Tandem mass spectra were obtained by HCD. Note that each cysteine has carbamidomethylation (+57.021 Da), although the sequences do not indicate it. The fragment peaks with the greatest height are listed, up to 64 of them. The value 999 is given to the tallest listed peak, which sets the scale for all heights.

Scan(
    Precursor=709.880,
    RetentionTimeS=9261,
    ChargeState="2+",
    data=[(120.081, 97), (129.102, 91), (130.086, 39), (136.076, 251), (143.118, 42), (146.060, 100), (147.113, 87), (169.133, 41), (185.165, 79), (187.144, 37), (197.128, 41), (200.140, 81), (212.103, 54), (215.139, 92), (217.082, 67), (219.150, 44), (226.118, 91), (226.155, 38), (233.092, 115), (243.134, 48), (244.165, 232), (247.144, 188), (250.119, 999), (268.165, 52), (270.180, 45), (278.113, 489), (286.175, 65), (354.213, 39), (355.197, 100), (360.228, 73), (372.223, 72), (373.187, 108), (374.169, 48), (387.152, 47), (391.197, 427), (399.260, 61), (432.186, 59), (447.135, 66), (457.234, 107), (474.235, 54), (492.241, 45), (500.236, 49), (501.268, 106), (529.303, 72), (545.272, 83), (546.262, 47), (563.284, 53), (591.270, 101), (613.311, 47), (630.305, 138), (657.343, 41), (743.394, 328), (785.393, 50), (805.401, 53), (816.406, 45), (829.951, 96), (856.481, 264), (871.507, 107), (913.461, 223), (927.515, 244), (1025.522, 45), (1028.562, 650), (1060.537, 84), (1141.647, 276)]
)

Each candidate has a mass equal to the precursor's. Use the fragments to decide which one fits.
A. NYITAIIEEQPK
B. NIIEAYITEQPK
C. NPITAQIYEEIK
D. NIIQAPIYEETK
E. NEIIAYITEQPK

A, peptide NYITAIIEEQPK. Per candidate, the matched b and y ions number 14 for A, 4 for B, 2 for C, 1 for D and 4 for E.

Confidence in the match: 0.99
Labelled peaks: 147.113 = y1 | 244.165 = y2 | 372.223 = y3 | 501.268 = y4 | 630.305 = y5 | 743.394 = y6 | 856.481 = y7 | 927.515 = y8 | 1028.562 = y9 | 1141.647 = y10 | 278.113 = b2 | 391.197 = b3 | 492.241 = b4 | 563.284 = b5 | 129.102 = y1-H2O | 130.086 = y1-NH3 | 226.155 = y2-H2O | 354.213 = y3-H2O | 355.197 = y3-NH3 | 373.187 = b3-H2O | 374.169 = b3-NH3 | 474.235 = b4-H2O | 545.272 = b5-H2O | 250.119 = a2 | 187.144 = internal IT-CO | 197.128 = internal IT-H2O | 215.139 = internal IT | 226.118 = internal QP | 243.134 = internal IE | 268.165 = internal ITA-H2O | 286.175 = internal ITA | 387.152 = internal EEQ | 399.260 = internal ITAI | 500.236 = internal IEEQ | 136.076 = Y immonium